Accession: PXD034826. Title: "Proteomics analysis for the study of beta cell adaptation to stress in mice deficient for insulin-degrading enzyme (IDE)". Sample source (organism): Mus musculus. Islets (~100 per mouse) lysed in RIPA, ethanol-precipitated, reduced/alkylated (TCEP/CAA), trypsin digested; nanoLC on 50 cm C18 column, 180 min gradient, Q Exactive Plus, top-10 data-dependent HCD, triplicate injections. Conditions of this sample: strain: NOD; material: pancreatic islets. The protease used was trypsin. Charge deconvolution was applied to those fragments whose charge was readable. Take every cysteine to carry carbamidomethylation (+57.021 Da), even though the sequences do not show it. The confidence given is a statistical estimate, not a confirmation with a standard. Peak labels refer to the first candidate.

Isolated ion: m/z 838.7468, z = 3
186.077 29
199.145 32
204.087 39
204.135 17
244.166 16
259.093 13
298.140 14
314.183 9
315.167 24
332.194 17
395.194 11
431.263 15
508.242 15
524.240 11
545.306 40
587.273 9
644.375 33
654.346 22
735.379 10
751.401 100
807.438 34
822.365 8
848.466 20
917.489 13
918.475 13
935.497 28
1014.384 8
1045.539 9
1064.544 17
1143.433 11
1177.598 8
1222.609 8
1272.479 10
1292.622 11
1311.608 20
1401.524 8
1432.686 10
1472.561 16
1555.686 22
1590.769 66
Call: unassigned
Measured neutral mass: 2513.219 Da